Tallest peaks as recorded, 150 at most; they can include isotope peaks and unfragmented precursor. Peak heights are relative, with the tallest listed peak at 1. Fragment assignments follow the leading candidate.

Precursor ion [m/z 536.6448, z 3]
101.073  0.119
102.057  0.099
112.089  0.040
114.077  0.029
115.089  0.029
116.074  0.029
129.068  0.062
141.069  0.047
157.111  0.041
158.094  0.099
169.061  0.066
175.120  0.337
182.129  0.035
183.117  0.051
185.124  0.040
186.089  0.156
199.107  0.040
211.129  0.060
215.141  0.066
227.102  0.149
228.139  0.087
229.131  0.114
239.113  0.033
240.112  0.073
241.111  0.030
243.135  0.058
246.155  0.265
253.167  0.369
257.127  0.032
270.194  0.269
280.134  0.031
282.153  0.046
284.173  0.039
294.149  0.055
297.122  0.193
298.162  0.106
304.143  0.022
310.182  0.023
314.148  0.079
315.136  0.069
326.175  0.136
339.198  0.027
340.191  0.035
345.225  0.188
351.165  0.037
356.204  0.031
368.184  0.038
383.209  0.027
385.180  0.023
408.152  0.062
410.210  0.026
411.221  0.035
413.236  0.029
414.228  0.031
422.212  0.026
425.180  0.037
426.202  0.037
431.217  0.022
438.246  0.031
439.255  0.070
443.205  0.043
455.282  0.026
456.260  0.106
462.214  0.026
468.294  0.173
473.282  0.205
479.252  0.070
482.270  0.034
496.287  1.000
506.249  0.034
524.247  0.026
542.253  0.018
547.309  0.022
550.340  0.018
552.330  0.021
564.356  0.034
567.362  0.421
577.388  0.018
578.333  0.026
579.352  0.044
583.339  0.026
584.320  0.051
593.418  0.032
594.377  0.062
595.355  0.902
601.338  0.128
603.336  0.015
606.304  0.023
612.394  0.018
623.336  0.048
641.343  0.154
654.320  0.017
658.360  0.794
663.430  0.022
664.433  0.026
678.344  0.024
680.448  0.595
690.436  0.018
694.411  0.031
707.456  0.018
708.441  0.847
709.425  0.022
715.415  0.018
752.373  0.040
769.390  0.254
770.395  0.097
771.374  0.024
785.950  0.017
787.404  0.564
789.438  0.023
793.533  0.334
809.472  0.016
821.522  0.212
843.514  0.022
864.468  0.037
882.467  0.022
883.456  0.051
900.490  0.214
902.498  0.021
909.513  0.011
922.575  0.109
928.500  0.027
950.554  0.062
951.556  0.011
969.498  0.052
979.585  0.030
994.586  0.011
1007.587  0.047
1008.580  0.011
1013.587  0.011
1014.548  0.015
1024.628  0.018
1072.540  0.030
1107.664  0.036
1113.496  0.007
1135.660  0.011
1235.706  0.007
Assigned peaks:
496.287	b4+
595.355	b5+
708.441	b6+
658.360	y6+
680.448	a6+
787.404	y7+
567.362	a5+
253.167	b2-NH3+
175.120	y1+
793.533	a7+
270.194	b2+
246.155	y2+
769.390	y7-H2O+
900.490	y8+
821.522	b7+
473.282	y4+
345.225	y3+
468.294	a4+
641.343	y6-NH3+
227.102	PE internal
601.338	y5+
229.131	y2-NH3+
922.575	a8+
456.260	y4-NH3+
158.094	y1-NH3+
770.395	y7-H2O+ isotope
314.148	GQQ internal
439.255	PEVL internal
950.554	b8+
243.135	LE internal
883.456	y8-NH3+
584.320	y5-NH3+
1007.587	b9+
199.107	PE-CO internal
482.270	RPEV internal
979.585	a9+
413.236	LLEG internal
455.282	EVLL internal
578.333	b5-NH3+
690.436	b6-H2O+
951.556	b8+ isotope
Leading candidate: LRPEVLLEGQQVAR
Chance of being right: 99%
Alternative assignments: none found
PTMs: none
Chemical formula: C70H122N22O21
Calculated mass: 1606.9155 Da
Mass error: -1.8 ppm
Intensity explained: 72%
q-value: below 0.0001
Organism: Corynebacterium glutamicum
Neutral mass: 1606.913 Da
Residues the ladder does not order: L1-R2, P3-E4

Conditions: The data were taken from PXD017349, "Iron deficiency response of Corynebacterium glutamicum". Organism of origin: Corynebacterium glutamicum ATCC 13032. Digestion protease: trypsin. Acquisition instrument: TripleTOF 6600.